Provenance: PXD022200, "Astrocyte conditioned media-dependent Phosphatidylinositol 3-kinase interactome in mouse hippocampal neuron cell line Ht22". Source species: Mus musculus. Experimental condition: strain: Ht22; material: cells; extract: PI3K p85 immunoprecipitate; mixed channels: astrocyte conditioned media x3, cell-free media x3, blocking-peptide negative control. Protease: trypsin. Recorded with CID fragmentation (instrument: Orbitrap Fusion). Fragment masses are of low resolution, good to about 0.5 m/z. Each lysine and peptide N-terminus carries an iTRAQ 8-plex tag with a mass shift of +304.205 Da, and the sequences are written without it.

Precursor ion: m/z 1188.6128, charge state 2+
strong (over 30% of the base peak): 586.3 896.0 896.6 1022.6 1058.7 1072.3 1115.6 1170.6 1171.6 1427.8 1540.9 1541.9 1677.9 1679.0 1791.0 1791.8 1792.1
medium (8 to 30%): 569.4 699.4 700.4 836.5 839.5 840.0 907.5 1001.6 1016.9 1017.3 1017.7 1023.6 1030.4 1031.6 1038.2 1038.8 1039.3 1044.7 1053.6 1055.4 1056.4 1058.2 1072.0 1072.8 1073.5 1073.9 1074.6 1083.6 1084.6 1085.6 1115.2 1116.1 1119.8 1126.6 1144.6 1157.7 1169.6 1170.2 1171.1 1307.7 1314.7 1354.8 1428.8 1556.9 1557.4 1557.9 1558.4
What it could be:
1. EQQNAFYEILHLPNLNE 0.99
Mods: only the fixed ones
Molecular formula: C100[13C]7H162N27[15N]O33
Monoisotopic mass: 2375.2064 Da
Organism: Staphylococcus aureus
Specificity: one end was not made by the enzyme
Residues the ladder does not order: E1-F6, Y7-E8, P13-N14
What each peak is: 569.4 y5-NH3, 586.3 y5, 699.4 y6, 836.5 y7, 839.5 b11²⁺, 896.0 b12²⁺, 1001.6 b14²⁺, 1022.6 b6, 1023.6 b6 isotope, 1044.7 y9-H2O, 1058.2 b15²⁺, 1115.2 b16²⁺, 1157.7 a7, 1314.7 b8, 1354.8 y11, 1427.8 b9, 1428.8 b9 isotope, 1540.9 b10, 1541.9 b10 isotope, 1677.9 b11, 1679.0 b11 isotope, 1791.0 b12, 1791.8 b12 isotope